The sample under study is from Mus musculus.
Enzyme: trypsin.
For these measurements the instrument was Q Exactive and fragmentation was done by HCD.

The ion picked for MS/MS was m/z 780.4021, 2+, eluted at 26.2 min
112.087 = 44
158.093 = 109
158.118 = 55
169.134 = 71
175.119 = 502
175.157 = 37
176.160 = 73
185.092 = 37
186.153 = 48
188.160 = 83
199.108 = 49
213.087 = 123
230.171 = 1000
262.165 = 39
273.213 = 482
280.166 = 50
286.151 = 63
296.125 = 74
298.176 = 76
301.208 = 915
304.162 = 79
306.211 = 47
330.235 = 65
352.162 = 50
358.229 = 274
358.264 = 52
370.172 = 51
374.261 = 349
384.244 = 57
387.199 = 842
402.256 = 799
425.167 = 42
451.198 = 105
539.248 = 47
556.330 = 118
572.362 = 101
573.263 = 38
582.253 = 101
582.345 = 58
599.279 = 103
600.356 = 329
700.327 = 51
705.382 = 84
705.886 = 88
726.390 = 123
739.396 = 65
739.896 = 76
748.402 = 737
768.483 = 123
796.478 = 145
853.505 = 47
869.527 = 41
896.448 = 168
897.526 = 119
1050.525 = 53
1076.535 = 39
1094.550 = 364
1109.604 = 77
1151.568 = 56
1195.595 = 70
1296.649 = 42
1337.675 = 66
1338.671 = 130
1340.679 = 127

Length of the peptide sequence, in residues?
Residue count: 12.

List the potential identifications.
(+229.16)-ATPTPVTPDM(+15.99)ER, probability 99%

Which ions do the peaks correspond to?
{"230.171": "cleaved tag", "301.208": "b1", "387.199": "y3-CH4SO", "402.256": "b2", "748.402": "prec-CH4SO^2", "175.119": "y1", "273.213": "a1", "1094.550": "y10-CH4SO", "374.261": "a2", "600.356": "b4", "896.448": "y8-CH4SO", "796.478": "b6", "768.483": "a6", "897.526": "b7", "158.093": "y1-NH3", "451.198": "y3", "599.279": "y5-CH4SO", "572.362": "a4", "304.162": "y2", "1109.604": "b9", "298.176": "int(TPV)", "1195.595": "y11-CH4SO", "286.151": "y2-H2O", "582.345": "b4-H2O", "384.244": "b2-H2O", "700.327": "y6-CH4SO", "280.166": "int(TPV-H2O)", "112.087": "imm R-NH3", "869.527": "a7"}

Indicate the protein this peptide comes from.
Nebulin (Neb, A0A571BF58), residues 7230 to 7241.